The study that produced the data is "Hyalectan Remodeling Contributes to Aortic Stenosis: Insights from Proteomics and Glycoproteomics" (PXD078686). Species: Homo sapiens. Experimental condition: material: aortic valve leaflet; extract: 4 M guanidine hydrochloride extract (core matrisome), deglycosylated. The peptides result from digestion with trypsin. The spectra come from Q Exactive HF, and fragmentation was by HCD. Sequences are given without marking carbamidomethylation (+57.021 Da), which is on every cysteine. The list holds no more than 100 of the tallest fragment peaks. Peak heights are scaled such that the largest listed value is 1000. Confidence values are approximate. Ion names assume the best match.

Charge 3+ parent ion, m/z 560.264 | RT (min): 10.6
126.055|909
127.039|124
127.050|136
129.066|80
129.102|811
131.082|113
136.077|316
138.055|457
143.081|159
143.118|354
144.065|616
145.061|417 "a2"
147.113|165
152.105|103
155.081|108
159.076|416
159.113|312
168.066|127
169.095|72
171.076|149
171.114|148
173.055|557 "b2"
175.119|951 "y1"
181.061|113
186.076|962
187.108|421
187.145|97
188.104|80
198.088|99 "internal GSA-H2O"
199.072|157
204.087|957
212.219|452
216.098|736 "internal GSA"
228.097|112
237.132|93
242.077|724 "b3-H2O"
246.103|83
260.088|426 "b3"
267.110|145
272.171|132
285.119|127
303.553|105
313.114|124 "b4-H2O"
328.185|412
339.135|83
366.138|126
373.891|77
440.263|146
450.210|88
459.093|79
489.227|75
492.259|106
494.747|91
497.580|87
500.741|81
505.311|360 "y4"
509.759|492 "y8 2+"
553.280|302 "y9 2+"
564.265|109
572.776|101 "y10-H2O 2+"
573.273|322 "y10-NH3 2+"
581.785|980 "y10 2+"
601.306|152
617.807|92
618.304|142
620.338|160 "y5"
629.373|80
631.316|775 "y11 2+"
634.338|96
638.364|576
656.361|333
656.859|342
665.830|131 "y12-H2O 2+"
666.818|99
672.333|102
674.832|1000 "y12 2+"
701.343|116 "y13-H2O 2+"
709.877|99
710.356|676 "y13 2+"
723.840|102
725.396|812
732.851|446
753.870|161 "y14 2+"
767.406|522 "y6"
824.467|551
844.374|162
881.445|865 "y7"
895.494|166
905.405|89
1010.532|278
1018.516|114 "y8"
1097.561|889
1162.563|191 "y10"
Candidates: {"DGSASVGSHNFDTTKR": "99%"}
Mods: none
Elemental formula: C68H107N23O27
Matched intensity: 40%
Cleavages seen: 12 of 15
Observed mass: 1677.770 Da
Termini: one end was not made by the enzyme
Residues whose order the peaks leave open: D1-G2, T13-K15